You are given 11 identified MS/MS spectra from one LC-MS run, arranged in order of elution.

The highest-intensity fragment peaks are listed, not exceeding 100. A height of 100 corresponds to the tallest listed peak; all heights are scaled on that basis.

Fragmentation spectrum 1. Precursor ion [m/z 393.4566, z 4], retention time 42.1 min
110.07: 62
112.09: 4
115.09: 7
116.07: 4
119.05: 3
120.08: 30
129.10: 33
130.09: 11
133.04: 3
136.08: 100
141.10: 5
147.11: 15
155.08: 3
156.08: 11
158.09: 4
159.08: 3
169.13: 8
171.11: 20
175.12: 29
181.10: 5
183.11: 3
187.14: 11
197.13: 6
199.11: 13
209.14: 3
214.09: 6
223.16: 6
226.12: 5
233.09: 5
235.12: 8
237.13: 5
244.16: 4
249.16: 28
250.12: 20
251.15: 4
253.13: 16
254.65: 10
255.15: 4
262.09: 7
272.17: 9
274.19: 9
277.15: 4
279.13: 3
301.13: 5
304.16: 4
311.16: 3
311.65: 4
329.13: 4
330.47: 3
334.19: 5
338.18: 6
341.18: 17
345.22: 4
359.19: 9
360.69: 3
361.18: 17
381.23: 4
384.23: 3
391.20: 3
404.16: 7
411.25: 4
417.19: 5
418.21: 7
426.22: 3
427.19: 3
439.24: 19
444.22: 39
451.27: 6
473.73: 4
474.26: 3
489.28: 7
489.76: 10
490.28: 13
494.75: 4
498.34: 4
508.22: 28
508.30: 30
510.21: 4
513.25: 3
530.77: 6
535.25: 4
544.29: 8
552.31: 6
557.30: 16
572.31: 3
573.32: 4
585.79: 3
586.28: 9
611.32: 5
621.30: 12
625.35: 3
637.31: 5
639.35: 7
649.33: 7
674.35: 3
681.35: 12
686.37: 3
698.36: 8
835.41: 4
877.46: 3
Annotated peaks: y1 +R 175.12, y2 +V 274.19, y3 +A 345.22, y4 +E 474.26, y5 +H 611.32, y6 +S 698.36, y7 +H 835.41, y7(2+) 418.21, y9(2+) +PQ 530.77, y1-NH3 158.09, y8-NH3(2+) 473.73, y10-H2O(2+) 585.79, y10-NH3(2+) 586.28, a2 141.10, immonium H 110.07, immonium R-NH3 112.09
Peptide: APTIQPQHSHEAVR - 99%
Calculated monoisotopic mass: 1569.8012 Da
Precursor neutral mass: 1569.797 Da
Residues whose order the peaks leave open: A1-Q5, P6-Q7

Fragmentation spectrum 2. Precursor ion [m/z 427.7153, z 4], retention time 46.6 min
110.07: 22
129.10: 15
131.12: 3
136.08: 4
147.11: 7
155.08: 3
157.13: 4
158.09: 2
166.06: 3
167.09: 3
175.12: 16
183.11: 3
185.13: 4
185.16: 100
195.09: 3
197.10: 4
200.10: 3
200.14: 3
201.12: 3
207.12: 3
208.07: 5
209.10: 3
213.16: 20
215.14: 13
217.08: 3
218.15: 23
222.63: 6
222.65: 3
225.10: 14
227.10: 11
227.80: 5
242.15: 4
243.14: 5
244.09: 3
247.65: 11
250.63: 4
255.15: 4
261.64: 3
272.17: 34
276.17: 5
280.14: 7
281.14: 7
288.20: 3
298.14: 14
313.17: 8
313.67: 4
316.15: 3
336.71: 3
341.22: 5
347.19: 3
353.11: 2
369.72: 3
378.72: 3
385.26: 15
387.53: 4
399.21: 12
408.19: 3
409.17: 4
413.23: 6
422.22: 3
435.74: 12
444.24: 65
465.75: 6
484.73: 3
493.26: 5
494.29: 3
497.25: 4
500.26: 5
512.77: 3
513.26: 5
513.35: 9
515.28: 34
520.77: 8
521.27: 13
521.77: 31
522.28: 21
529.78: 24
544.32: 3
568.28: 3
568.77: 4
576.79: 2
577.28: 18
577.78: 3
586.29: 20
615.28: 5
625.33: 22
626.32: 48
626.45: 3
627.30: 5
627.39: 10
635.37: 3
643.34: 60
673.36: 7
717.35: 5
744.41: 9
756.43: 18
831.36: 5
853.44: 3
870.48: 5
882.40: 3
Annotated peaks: y1 +R 175.12, y2 +T 276.17, y3 +H 413.23, y3(2+) 207.12, y4 +S 500.26, y4(2+) 250.63, y5 +D 615.28, y7 +SE 831.36, b4 522.28, b4(2+) 261.64, b5 +L 635.37, y1-NH3 158.09, a4 494.29, immonium H 110.07
Peptide: LRDHLLESEDSHTR - 90%
Calculated monoisotopic mass: 1706.8336 Da
Precursor neutral mass: 1706.832 Da
Residues whose order the peaks leave open: L1-H4, L6-E7, S8-E9

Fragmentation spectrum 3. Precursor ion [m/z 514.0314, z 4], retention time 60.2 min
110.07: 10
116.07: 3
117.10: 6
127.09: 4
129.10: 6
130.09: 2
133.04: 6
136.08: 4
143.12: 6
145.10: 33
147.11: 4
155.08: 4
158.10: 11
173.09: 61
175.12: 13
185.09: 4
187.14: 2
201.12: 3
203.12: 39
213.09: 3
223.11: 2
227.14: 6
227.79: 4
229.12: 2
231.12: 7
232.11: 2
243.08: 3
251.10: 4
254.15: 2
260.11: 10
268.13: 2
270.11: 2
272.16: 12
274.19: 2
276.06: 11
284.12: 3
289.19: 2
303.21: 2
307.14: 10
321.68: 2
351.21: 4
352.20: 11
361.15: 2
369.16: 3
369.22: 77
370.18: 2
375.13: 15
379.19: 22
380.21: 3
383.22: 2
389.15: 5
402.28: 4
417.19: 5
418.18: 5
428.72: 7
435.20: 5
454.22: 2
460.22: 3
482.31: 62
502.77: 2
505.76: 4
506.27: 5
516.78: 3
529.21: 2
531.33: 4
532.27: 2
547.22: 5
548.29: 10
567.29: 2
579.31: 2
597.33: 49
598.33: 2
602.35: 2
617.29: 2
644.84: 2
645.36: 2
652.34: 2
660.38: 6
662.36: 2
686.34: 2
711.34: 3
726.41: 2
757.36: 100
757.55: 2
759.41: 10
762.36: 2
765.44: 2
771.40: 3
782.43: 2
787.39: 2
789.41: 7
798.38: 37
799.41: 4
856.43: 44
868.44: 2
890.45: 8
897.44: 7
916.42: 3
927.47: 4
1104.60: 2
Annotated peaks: y1 +K 147.11, y2 +R 303.21, y3 +V 402.28, y4 +E 531.33, y5 +E 660.38, y6 +E 789.41, y7 +T 890.45, y9 +TL 1104.60, y11(2+) +PS 644.84, b7(2+) 383.22, y1-H2O 129.10, y1-NH3 130.09, y5-H2O(2+) 321.68, y6-H2O 771.40, b10-H2O(2+) 516.78, a2 143.12, immonium H 110.07
Peptide: LGIHKTDPSTLTEEEVRK - 90%
Calculated monoisotopic mass: 2052.0851 Da
Precursor neutral mass: 2052.096 Da
Residues whose order the peaks leave open: L1-D7, P8-S9, T10-L11
Probable second peptide in the scan: TAVC[Carbamidomethyl]DIPPR, charge 2, m/z 514.76; its peaks: b2 173.09, y1 175.12, y3 369.22, y4 482.31, b5 547.22, y5 597.33, y6 757.36, y7 856.43, y8 927.47

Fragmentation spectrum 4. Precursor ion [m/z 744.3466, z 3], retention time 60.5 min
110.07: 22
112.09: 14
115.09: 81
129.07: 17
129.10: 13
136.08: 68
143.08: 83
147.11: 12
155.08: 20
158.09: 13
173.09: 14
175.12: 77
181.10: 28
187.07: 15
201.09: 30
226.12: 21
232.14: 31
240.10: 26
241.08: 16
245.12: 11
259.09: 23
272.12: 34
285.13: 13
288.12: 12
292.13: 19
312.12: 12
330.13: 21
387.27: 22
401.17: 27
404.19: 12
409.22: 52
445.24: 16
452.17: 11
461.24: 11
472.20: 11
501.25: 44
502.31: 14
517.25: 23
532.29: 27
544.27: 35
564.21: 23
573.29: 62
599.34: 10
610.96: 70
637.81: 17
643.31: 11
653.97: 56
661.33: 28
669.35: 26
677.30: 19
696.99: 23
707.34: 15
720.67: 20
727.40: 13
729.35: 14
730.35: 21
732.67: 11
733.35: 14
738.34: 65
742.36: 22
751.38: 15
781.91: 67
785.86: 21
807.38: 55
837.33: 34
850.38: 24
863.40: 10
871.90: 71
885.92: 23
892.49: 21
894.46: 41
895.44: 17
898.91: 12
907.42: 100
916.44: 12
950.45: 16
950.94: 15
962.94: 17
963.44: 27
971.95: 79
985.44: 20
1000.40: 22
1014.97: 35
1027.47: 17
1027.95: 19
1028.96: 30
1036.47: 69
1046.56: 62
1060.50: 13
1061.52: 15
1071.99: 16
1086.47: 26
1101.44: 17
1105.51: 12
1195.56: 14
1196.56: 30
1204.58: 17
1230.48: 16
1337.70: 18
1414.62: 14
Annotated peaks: y1 +R 175.12, y4 +AQS 461.24, y5 +A 532.29, y6 +E 661.33, y7(2+) +R 409.22, y10(2+) +QAE 573.29, y11(2+) +E 637.81, y13(2+) +AR 751.38, y17(3+) 653.97, y18(3+) +E 696.99, y19(3+) +A 720.67, b2 +AA 143.08, b3 +E 272.12, b4 +E 401.17, b5 +A 472.20, b10 1086.47, b13 +QAE 1414.62, b14(2+) +R 785.86, b15(2+) +E 850.38, b18(2+) +AAQ 985.44, b19(2+) +S 1028.96, y1-NH3 158.09, y2-NH3 245.12, y6-H2O 643.31, y12-NH3(2+) 707.34, y13-H2O(2+) 742.36, y14-NH3(2+) 807.38, y15-NH3(2+) 871.90, y16-NH3(2+) 907.42, y17-NH3(2+) 971.95, y18-NH3(2+) 1036.47, y19-NH3(2+) 1071.99, a2 115.09, precursor-H2O(3+) 738.34, internal AE-CO 173.09, internal AE 201.09, internal EE 259.09, internal AEE-H2O 312.12, internal AEE 330.13, immonium R-NH3 112.09
Peptide: AAEEAEEAREQAEREAAQSR - 99%
Calculated monoisotopic mass: 2230.0210 Da
Precursor neutral mass: 2230.018 Da
Residues whose order the peaks leave open: A8-R9, Q11-E13, A17-Q18

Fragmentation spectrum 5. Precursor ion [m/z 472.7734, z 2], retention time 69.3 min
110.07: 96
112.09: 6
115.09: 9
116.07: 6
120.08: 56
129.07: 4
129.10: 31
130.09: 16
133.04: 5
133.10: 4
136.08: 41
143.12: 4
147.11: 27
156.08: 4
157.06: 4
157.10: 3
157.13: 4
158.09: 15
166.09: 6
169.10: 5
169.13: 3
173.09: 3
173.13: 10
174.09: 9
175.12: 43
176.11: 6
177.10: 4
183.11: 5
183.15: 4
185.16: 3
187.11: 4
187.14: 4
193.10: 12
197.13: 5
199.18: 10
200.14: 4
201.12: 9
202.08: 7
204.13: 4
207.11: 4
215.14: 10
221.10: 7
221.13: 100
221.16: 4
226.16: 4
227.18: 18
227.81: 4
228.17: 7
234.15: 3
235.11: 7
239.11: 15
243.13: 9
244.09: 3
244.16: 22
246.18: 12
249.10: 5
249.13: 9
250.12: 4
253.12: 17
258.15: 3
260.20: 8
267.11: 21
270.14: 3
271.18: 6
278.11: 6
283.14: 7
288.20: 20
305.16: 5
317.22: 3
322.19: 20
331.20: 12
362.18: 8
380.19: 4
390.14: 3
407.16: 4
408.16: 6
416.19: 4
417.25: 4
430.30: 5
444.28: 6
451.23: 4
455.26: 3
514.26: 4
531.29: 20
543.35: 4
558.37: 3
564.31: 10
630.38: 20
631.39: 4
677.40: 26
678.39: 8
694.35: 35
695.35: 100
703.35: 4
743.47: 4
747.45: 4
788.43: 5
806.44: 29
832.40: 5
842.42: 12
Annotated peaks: y1 +K 147.11, y2 +P 244.16, y3 +S 331.20, y4 +L 444.28, y5 +V 543.35, y6 +S 630.38, y7 +L 743.47, b2 +NS 202.08, y1-H2O 129.10, y1-NH3 130.09, y2-H2O 226.16, a2 174.09
Peptide: NSLSVLSPK - 90%
Calculated monoisotopic mass: 943.5338 Da
Precursor neutral mass: 943.532 Da
Residues whose order the peaks leave open: N1-S2
Probable second peptide in the scan: HELIEFR, charge 2, m/z 472.25; its peaks: y1 175.12, b2 267.11, y2 322.19, b3 380.19, y3 451.23, y4 564.31, y6 806.44

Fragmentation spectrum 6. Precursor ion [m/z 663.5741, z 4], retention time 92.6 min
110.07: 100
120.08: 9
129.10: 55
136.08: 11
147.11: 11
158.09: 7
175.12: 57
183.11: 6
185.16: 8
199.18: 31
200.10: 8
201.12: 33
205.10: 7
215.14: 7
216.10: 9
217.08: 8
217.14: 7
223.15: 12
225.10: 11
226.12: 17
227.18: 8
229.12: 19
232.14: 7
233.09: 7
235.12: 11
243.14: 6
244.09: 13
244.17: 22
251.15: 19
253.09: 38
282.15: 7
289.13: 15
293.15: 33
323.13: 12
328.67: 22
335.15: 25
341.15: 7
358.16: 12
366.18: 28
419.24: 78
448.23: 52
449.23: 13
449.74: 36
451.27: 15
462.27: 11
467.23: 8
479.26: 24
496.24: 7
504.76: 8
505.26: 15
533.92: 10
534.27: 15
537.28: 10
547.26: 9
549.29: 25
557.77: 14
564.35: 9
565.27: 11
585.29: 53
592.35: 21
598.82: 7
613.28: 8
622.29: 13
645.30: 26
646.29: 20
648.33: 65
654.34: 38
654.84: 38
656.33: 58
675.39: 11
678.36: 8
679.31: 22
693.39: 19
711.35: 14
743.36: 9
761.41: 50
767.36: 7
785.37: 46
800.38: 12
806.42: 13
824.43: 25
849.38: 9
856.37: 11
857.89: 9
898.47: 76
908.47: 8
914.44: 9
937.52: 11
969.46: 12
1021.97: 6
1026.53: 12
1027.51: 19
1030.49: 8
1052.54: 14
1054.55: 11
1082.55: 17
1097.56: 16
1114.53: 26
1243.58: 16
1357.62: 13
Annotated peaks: y1 +R 175.12, y2 +C[Carbamidomethyl] 335.15, y3 +L 448.23, y4 +H 585.29, y4(2+) 293.15, y5 +A 656.33, y5(2+) 328.67, y6 +E 785.37, y9 +SEL 1114.53, y9(2+) 557.77, y10 +E 1243.58, y10(2+) 622.29, y11 +N 1357.62, y11(2+) 679.31, y12(2+) +K 743.36, y13(2+) +N 800.38, y13(3+) 533.92, y14(2+) +D 857.89, y15(2+) +I 914.44, y17(2+) +TM 1030.49, b2 +IL 227.18, b4 +DH 479.26, b5 +L 592.35, b6 +T 693.39, b7 +M 824.43, b8 +I 937.52, b9 +D 1052.54, y1-NH3 158.09, y6-H2O 767.36, y10-H2O(2+) 613.28, y14-NH3(2+) 849.38, y17-NH3(2+) 1021.97, b6-H2O 675.39, b7-H2O 806.42, a2 199.18, a4 451.27, a5 564.35, internal LD-CO 201.12, internal TM-CO 205.10, internal LT 215.14, internal NE-CO 216.10, internal ES 217.08, internal HL-CO 223.15, internal DH-CO 225.10, internal LD 229.12, internal TM 233.09, internal NE 244.09, internal HL 251.15, internal DH 253.09, internal LDH 366.18, internal DHLT 467.23, immonium H 110.07
Peptide: ILDHLTMIDNKNESELEAHLC[Carbamidomethyl]R - 90%
Calculated monoisotopic mass: 2650.2843 Da
Precursor neutral mass: 2650.267 Da
Residues whose order the peaks leave open: D3-H4, S14-L16

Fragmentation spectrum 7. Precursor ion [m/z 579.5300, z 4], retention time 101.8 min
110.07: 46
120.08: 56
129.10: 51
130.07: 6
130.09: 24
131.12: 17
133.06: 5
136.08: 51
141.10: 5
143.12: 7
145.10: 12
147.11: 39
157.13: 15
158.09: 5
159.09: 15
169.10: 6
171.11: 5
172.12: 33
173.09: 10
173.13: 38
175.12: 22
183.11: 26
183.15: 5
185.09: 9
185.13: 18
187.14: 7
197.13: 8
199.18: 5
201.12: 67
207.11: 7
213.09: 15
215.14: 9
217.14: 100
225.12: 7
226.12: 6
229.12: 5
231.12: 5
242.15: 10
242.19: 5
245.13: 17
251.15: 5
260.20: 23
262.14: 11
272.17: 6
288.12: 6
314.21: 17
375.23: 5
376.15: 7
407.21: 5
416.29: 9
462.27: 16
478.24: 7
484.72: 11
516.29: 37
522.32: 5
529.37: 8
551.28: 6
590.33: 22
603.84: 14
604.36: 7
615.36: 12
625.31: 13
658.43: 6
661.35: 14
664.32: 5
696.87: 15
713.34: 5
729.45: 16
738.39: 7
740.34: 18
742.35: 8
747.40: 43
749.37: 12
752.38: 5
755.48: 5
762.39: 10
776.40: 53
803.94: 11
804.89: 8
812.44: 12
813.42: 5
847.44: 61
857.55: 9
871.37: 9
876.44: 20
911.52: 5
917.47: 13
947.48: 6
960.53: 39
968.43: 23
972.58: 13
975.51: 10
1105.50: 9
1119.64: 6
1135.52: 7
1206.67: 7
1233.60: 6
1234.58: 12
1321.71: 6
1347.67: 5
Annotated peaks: y1 +R 175.12, y3 +TM 407.21, y4 +A 478.24, y5 +F 625.31, y6 +D 740.34, y7 +M 871.37, y8 +P 968.43, y8(2+) 484.72, y9 +H 1105.50, y10 +K 1233.60, b2 +EV 229.12, b11 1347.67, y1-NH3 158.09, a2 201.12, internal PDY 376.15, immonium H 110.07, immonium F 120.08, immonium Y 136.08
Peptide: EVPDYLDHIKHPMDFATMR - 99%
Calculated monoisotopic mass: 2314.0875 Da
Precursor neutral mass: 2314.091 Da
Residues whose order the peaks leave open: E1-V2, P3-I9, T17-M18
Probable second peptide in the scan: MLTADSFDKAELGVLK, charge 3, m/z 579.97; its peaks: y1 147.11, b2 245.13, y2 260.20, y4 416.29, y5 529.37, y7 729.45, y9 972.58, y10 1119.64, y11 1206.67

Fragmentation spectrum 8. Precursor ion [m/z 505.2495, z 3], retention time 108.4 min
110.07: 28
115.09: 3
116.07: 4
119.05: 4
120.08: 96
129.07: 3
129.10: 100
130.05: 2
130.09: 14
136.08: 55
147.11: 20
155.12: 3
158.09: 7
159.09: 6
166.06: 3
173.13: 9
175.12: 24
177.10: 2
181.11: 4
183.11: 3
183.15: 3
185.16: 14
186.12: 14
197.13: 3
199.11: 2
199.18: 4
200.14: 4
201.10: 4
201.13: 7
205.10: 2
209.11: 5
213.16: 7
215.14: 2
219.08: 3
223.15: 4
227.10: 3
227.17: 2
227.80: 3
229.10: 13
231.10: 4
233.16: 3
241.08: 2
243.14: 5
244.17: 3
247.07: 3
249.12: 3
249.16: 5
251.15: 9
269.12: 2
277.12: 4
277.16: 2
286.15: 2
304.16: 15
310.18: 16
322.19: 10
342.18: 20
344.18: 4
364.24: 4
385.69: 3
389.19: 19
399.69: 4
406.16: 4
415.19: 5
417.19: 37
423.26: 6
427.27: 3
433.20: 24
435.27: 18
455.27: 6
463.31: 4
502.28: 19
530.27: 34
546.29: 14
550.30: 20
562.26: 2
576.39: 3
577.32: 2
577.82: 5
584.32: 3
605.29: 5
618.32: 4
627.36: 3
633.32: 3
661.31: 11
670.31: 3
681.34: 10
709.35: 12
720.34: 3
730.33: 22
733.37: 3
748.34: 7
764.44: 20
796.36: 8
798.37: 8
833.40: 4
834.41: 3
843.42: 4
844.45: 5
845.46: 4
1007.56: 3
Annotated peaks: y1 +R 175.12, y2 +E 304.16, y3 +E 433.20, y5 +ID 661.31, b11(2+) 670.31, y1-NH3 158.09, y2-H2O 286.15, y3-H2O 415.19, b3-H2O(2+) 186.12, immonium F 120.08
Peptide: KFIEMGFIDEER - 85% / KFIEMGFDIEER - 5%
Calculated monoisotopic mass: 1512.7283 Da
Precursor neutral mass: 1512.727 Da
Residues whose order the peaks leave open: K1-F7, I8-D9

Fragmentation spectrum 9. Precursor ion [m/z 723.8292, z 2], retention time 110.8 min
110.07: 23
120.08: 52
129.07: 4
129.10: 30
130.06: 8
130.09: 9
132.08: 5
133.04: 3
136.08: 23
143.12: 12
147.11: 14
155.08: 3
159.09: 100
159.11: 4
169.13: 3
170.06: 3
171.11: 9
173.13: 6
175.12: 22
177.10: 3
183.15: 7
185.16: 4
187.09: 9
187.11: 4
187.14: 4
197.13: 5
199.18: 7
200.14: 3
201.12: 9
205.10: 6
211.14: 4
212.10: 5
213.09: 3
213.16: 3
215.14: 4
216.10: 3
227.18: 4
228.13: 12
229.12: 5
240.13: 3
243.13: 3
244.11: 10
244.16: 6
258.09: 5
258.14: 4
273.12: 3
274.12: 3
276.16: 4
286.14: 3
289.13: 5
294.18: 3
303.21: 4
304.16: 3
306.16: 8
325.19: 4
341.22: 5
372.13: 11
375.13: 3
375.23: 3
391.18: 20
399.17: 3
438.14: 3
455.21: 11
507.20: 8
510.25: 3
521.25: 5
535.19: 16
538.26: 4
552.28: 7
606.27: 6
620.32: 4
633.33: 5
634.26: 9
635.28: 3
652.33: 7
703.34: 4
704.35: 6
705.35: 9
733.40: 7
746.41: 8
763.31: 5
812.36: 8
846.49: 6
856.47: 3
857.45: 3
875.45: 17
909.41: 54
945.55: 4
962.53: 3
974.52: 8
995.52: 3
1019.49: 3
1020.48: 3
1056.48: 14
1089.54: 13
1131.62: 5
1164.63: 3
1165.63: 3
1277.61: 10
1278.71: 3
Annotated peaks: y1 +K 147.11, y2 +E 276.16, y3 +V 375.23, y5 +NY 652.33, y6 +C[Carbamidomethyl] 812.36, y7 +P 909.41, y7(2+) 455.21, y8 +F 1056.48, b2 +FG 205.10, b3 +W 391.18, y1-H2O 129.10, y1-NH3 130.09, b2-H2O 187.09, a2 177.10, internal VE-CO 201.12, internal VE 229.12, internal GW 244.11, internal PC[Carbamidomethyl]N 372.13, internal C[Carbamidomethyl]NY 438.14, internal PC[Carbamidomethyl]NY 535.19, internal PC[Carbamidomethyl]NYVE 763.31, immonium F 120.08, immonium C(cam) 133.04, immonium Y 136.08, immonium W 159.09
Peptide: FGWFPC[Carbamidomethyl]NYVEK - 99%
Calculated monoisotopic mass: 1445.6438 Da
Precursor neutral mass: 1445.644 Da
Residues whose order the peaks leave open: F1-G2, N7-Y8

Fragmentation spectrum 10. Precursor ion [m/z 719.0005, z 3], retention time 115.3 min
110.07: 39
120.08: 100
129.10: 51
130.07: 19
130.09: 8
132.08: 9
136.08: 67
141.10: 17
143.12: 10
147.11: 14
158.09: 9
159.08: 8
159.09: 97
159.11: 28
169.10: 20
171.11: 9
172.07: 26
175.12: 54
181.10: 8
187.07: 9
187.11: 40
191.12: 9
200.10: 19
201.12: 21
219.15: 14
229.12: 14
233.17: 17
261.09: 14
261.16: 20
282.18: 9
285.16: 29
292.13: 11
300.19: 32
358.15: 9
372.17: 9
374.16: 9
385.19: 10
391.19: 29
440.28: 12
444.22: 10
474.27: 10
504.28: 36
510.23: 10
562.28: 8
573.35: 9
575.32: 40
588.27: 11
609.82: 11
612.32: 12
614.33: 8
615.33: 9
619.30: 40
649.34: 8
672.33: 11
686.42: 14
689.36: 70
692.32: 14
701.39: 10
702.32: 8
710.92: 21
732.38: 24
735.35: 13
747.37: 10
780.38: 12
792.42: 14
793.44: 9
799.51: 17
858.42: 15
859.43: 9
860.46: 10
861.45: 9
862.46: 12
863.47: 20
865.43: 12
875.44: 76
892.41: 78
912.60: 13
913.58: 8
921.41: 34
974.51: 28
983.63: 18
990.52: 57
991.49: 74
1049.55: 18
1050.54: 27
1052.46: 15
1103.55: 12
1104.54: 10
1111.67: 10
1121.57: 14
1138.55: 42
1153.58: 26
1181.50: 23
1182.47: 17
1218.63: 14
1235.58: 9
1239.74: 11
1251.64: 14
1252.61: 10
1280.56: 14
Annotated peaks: y1 +R 175.12, y3 +SE 391.19, y4 +I 504.28, y5 +A 575.32, y6 +N 689.36, y7 +W 875.44, y8 +V 974.51, y9 +E 1103.55, b6 735.35, b8 +GE 921.41, b9 +M 1052.46, b10 +E 1181.50, b11 +V 1280.56, y1-NH3 158.09, y3-NH3 374.16, y6-NH3 672.33, y7-NH3 858.42, y12-NH3(2+) 702.32, internal WNA 372.17, immonium F 120.08, immonium W 159.09
Peptide: KAEQMFGEMEVWNAISER - 99%
Calculated monoisotopic mass: 2153.9874 Da
Precursor neutral mass: 2153.980 Da
Residues whose order the peaks leave open: K1-F6, G7-E8, S16-E17
Probable second peptide in the scan: SVLFVC[Carbamidomethyl]LGNIC[Carbamidomethyl]R, charge 2, m/z 719.37; its peaks: b2 187.11, b3 300.19, y4 562.28, y5 619.30, y6 732.38, y7 892.41, y9 1138.55, y10 1251.64

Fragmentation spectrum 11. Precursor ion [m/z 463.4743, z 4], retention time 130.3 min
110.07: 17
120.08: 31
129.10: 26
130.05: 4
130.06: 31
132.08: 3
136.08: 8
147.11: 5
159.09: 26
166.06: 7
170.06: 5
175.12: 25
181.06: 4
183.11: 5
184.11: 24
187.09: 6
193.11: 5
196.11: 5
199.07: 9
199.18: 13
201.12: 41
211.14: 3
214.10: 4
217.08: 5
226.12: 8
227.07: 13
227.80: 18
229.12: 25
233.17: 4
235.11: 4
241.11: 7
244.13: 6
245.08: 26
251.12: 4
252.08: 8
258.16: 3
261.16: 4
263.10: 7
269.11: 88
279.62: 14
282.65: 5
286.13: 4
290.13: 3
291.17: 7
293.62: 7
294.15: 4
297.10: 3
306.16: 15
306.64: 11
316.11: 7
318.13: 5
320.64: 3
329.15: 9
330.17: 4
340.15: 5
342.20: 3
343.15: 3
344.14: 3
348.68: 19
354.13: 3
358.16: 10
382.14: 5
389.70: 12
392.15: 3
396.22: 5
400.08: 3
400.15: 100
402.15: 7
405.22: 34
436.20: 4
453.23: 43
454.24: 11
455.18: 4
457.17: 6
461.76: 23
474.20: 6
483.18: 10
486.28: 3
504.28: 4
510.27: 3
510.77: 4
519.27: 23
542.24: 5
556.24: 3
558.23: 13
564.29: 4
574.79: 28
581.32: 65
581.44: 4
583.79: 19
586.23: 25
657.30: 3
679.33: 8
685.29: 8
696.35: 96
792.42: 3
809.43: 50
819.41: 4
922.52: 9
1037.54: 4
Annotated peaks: y1 +R 175.12, y2 +M 306.16, y3 +F 453.23, y4 +K 581.32, y4(2+) 291.17, y5 +D 696.35, y5(2+) 348.68, y6 +L 809.43, y6(2+) 405.22, y7 +L 922.52, y7(2+) 461.76, y8 +D 1037.54, y8(2+) 519.27, y9(2+) +E 583.79, b2 +MH 269.11, b3 +M 400.15, b4 +W 586.23, b4(2+) 293.62, b5 +V 685.29, b5(2+) 343.15, y3-NH3 436.20, y4-NH3 564.29, y4-NH3(2+) 282.65, y5-NH3 679.33, y6-H2O(2+) 396.22, y8-H2O(2+) 510.27, y8-NH3(2+) 510.77, y9-H2O(2+) 574.79, b3-H2O 382.14, a2 241.11, a4 558.23, a5 657.30, internal VE-CO 201.12, internal ED-CO 217.08, internal ED-H2O 227.07, internal VE 229.12, internal DK 244.13, internal ED 245.08, internal MW-CO 290.13, internal MW 318.13, internal DLL 342.20, internal VED 344.14, internal EDL 358.16, internal HMW 455.18, internal LDKF 504.28, immonium H 110.07, immonium F 120.08, immonium W 159.09
Peptide: MHMWVEDLLDKFMR - 99%
Calculated monoisotopic mass: 1849.8678 Da
Precursor neutral mass: 1849.868 Da
Residues whose order the peaks leave open: M1-H2

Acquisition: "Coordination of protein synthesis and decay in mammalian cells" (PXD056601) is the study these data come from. The sample was obtained from Mus musculus. FASP digestion (TCEP reduction, iodoacetamide alkylation, trypsin/LysC), C18 StageTip desalting; nanoLC on 50 cm C18 column, 150 min gradient, Orbitrap Exploris 480, data-dependent HCD acquisition, label-free quantification. Proteins were digested with trypsin. Fragmentation by HCD; spectra measured on Orbitrap Exploris 480.